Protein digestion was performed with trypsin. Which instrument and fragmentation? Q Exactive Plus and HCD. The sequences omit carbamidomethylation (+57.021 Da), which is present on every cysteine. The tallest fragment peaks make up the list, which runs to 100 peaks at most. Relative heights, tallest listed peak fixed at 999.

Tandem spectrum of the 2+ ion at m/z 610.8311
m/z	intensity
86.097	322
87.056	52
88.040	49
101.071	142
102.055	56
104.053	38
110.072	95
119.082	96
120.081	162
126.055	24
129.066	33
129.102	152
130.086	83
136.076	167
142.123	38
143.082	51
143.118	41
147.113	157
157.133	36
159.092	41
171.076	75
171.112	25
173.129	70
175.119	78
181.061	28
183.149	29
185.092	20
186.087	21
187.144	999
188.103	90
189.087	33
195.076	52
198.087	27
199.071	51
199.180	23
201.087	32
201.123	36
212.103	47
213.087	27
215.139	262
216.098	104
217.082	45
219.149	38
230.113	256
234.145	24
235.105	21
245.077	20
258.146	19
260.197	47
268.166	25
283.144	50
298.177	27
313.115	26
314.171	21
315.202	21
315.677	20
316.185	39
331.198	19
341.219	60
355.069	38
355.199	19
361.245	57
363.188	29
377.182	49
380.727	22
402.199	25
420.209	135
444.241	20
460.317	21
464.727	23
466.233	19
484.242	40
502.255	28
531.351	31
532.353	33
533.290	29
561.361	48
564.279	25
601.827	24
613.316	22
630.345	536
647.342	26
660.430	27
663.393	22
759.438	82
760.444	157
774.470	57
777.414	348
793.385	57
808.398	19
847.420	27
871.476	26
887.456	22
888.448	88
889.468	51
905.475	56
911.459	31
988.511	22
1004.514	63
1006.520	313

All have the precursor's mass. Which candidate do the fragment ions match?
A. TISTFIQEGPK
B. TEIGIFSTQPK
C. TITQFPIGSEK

Result: C, TITQFPIGSEK.

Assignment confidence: confident
Identified fragments: 86.097: immonium L/I, 101.071: immonium Q, 102.055: immonium E, 120.081: immonium F, 129.102: y1-H2O, 130.086: y1-NH3, 143.118: internal-IG-CO, 147.113: y1, 171.112: internal-IG, 187.144: a2, 189.087: internal-SE-CO, 199.071: internal-SE-H2O, 212.103: internal-TQ-H2O, 215.139: b2, 217.082: internal-SE, 230.113: internal-TQ, 258.146: y2-H2O, 268.166: internal-PIG, 298.177: b3-H2O, 315.677: y6²⁺, 316.185: b3, 355.199: internal-PIGS, 363.188: y3, 377.182: internal-TQF, 402.199: y4-H2O, 420.209: y4, 444.241: b4, 484.242: internal-PIGSE, 533.290: y5, 601.827: parent-H2O²⁺, 613.316: y6-NH3, 630.345: y6, 777.414: y7, 887.456: y8-H2O, 888.448: y8-NH3, 905.475: y8, 988.511: y9-H2O, 1006.520: y9